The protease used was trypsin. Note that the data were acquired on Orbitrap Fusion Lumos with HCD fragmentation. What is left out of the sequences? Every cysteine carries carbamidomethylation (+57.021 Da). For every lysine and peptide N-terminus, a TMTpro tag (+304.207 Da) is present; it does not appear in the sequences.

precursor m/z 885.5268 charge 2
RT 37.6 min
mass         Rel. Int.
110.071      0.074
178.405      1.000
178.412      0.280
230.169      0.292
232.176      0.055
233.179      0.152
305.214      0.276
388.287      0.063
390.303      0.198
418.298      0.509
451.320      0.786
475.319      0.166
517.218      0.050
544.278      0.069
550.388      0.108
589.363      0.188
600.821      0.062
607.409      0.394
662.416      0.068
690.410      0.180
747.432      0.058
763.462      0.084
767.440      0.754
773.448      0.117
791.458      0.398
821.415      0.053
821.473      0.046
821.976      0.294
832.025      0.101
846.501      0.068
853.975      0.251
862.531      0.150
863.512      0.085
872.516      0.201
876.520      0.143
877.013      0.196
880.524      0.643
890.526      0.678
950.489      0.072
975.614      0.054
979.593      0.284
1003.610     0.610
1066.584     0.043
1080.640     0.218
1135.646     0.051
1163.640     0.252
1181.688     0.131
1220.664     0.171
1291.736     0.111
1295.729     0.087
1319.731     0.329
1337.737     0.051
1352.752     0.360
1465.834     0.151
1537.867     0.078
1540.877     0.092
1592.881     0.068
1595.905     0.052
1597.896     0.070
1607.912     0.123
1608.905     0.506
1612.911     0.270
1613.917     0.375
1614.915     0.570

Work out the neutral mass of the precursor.
1769.039 Da, found by subtracting 1.00728 from the m/z and multiplying the difference by 2.

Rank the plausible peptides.
LGNTTVICGVK
P(correct): 0.99
Also possible: none

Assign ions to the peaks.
[(451.320, "y1"), (550.388, "y2"), (607.409, "y3"), (767.440, "y4"), (880.524, "y5"), (979.593, "y6"), (1080.640, "y7"), (1181.688, "y8"), (1295.729, "y9"), (1352.752, "y10"), (418.298, "b1"), (475.319, "b2"), (589.363, "b3"), (690.410, "b4"), (791.458, "b5"), (890.526, "b6"), (1003.610, "b7"), (1163.640, "b8"), (1220.664, "b9"), (1319.731, "b10"), (773.448, "b5-H2O"), (872.516, "b6-H2O"), (390.303, "a1"), (662.416, "a4"), (763.462, "a5"), (862.531, "a6"), (975.614, "a7"), (1135.646, "a8"), (1291.736, "a10"), (876.520, "p-H2O^2+"), (877.013, "p-NH3^2+"), (305.214, "whole tag")]